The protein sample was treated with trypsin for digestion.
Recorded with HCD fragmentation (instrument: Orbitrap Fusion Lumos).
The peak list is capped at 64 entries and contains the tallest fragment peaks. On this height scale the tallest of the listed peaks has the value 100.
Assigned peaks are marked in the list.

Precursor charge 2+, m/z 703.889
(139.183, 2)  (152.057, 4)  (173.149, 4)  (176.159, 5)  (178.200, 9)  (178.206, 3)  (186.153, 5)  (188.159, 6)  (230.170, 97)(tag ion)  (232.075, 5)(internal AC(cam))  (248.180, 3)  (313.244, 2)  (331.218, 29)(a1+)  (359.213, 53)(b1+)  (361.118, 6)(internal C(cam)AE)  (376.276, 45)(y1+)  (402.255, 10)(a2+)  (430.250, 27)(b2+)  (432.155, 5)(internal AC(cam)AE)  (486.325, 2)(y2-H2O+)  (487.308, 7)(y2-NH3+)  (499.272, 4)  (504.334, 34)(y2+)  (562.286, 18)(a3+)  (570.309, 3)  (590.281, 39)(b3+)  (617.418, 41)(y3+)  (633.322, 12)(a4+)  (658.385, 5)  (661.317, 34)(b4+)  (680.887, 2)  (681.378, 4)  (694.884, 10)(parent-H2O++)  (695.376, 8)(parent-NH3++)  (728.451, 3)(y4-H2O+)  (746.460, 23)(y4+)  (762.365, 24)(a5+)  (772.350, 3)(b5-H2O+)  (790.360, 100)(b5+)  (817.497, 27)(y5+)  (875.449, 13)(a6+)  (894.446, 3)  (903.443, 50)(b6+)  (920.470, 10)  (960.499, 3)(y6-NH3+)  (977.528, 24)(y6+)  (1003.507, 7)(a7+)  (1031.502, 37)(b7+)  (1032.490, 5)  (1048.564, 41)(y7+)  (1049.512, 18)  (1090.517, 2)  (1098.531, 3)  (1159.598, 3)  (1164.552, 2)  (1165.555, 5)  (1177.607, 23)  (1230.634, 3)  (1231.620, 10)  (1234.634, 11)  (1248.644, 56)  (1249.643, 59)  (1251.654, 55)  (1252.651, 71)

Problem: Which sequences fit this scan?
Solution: (tmt)-EAC(cam)AELQK(tmt) (prob. 99%)